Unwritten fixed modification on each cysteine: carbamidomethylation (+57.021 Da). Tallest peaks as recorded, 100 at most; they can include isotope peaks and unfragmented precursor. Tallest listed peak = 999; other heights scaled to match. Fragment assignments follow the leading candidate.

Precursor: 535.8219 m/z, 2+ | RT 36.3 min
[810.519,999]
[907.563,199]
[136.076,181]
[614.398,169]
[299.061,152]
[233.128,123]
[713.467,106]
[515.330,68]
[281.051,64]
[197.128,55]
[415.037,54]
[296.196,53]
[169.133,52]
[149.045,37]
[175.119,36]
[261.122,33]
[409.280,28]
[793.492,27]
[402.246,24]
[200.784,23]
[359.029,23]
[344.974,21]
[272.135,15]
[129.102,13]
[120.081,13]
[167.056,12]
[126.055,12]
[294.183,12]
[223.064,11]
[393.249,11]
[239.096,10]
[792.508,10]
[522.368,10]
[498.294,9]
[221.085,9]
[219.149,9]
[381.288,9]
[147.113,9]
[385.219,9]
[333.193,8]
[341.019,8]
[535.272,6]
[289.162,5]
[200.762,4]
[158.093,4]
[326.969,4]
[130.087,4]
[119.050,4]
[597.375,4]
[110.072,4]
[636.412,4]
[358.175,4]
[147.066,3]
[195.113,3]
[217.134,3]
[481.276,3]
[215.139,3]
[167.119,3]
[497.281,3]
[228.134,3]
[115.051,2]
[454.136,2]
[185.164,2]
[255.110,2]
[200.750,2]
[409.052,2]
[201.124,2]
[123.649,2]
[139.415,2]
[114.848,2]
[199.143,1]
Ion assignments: 175.119 y_1, 289.162 y_2, 402.246 y_3, 515.330 y_4, 614.398 y_5, 713.467 y_6, 810.519 y_7, 907.563 y_8, 261.122 b_2, 358.175 b_3, 158.093 y_1-17, 272.135 y_2-17, 385.219 y_3-17, 597.375 y_5-17, 793.492 y_7-17, 233.128 a_2, 167.119 int(PP-28), 169.133 int(PV-28), 195.113 int(PP), 197.128 int(PV), 199.143 int(VV), 228.134 int(LN), 294.183 int(PPV), 296.196 int(PVV), 393.249 int(PPVV), 409.280 int(PVVI), 522.368 int(PVVIL), 636.412 int(PVVILN), 136.076 Imm-Y
Interpretation: YPPVVILNR (99%)
PTMs: none
Molecular formula: C51H83N13O12
Calculated mass: 1069.6284 Da
Precursor error: +0.8 ppm
Matched intensity: 79%
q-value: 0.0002
Organism: Apis mellifera
Precursor neutral mass: 1069.629 Da
Order not shown by the fragments: none

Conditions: The specimen is from Apis mellifera. Proteolytic enzyme: trypsin. Instrument: Q Exactive.